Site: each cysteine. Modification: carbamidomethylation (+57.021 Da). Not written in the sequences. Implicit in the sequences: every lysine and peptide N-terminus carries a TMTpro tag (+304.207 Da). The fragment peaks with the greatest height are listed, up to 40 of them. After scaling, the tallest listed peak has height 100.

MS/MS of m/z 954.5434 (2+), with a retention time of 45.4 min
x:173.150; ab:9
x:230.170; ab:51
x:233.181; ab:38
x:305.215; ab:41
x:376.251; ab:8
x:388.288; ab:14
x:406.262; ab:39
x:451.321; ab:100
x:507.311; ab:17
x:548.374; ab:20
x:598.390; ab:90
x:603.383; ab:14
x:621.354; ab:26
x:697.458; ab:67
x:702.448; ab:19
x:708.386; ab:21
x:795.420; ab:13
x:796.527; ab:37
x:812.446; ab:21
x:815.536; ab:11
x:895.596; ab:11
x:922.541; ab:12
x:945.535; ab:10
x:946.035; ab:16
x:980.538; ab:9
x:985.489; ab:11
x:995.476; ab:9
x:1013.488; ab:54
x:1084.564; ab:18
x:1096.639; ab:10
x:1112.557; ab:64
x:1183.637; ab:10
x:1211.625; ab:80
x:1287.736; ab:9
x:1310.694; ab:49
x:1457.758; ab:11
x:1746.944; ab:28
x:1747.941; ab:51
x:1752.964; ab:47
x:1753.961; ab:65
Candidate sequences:
#1 TTNSSW(+31.99)VVVFK (confidence 0.90)
Modifications: dioxidation on W6
Chemical formula: C75[13C]14H140N16[15N]4O25
Protein match: Phosphatidylinositol-binding clathrin assembly protein (PICALM, Q13492)
Species: Homo sapiens
Order not fixed by the main ion series: none
Peak annotations: tag ion 305.215, b1+ 406.262, y1+ 451.321, b2+ 507.311, y2+ 598.390, b3+ 621.354, y3+ 697.458, b4+ 708.386, b5+ 795.420, y4+ 796.527, y5+ 895.596, precursor-H2O++ 945.535, precursor-NH3++ 946.035, a6+ 985.489, b6-H2O+ 995.476, b6+ 1013.488, a7+ 1084.564, y6-NH3+ 1096.639, b7+ 1112.557, a8+ 1183.637, b8+ 1211.625, y8+ 1287.736, b9+ 1310.694, b10+ 1457.758

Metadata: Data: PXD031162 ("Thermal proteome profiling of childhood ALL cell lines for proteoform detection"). Sampled organism(s): Homo sapiens. Recorded for this sample: material: cells; health: childhood B cell precursor acute lymphoblastic leukemia; extract: soluble protein after heat treatment; fraction: 56. Proteolysis was carried out with trypsin. Mass spectrometer: Q Exactive HF. Fragmentation method: HCD.